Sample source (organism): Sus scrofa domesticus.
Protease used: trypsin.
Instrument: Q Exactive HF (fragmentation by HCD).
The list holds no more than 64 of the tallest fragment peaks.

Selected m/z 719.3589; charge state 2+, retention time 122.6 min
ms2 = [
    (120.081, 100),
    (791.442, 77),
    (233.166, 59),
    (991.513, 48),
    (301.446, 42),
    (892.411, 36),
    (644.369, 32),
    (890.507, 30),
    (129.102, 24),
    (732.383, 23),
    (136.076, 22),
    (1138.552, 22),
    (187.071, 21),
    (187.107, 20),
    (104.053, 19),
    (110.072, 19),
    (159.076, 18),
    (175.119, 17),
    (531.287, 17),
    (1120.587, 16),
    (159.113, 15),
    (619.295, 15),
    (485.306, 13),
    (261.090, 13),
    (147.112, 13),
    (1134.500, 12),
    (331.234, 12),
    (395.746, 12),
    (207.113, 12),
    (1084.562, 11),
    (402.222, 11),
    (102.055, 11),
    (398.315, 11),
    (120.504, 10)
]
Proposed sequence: GEMETVFLENLR [0.99]
Chemical formula: C62H100N16O21S | Calculated mass: 1436.6970 Da | Error: +4.4 ppm | Backbone bonds with an ion: 7 of 11 | Measured neutral mass: 1436.703 Da | Stretches of unproven order: G1-E2, E4-T5, E9-L11
Peak identities: 120.08: F immonium; 791.44: y6; 644.37: y5; 890.51: y7; 187.07: b2; 104.05: M immonium; 159.08: a2; 175.12: y1; 531.29: y4; 1120.59: y9; 261.09: internal EM; 102.06: E immonium